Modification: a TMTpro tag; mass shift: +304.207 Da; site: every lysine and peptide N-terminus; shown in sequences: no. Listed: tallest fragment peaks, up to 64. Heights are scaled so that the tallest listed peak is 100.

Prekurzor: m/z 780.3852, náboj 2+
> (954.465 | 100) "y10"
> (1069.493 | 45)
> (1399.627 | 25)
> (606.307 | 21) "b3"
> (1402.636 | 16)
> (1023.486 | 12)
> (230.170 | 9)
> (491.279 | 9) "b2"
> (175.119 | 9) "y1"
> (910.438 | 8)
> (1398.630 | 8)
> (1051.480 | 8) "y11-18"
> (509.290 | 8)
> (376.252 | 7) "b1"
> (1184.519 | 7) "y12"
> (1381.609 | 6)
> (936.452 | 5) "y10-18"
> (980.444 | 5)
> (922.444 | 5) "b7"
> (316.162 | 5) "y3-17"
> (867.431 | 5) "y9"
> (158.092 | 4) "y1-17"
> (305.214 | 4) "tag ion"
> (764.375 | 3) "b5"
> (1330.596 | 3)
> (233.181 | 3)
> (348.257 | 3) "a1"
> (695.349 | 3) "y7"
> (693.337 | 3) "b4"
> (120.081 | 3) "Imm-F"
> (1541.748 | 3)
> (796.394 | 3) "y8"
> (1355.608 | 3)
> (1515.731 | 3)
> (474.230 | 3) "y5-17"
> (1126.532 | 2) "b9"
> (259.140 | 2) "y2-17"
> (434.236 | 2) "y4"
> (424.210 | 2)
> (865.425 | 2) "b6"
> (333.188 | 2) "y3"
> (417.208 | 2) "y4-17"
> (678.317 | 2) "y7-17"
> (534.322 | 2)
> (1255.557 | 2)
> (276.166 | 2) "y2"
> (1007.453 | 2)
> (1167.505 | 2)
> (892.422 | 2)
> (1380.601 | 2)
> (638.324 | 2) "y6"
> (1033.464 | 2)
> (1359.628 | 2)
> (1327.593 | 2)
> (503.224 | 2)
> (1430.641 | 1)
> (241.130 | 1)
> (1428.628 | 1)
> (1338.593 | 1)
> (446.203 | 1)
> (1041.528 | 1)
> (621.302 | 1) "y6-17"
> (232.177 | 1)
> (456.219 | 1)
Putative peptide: ADN(deam)SATGFGTGTR - near certain
Share of listed intensity explained: 55%
Backbone bonds with an ion: 11 of 12
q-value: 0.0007
Organism: Mus musculus
Precursor neutral mass: 1558.756 Da
Residues whose order the peaks leave open: F8-G9

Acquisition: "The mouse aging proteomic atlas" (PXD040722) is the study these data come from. The biological source of the sample is Mus musculus. Sample details: strain: C57BL/6J; genotype: wild type; mixed in run: ages 6, 15, 24 and 30 months. Digestion was done with trypsin. The instrument in this experiment was Orbitrap Fusion Lumos.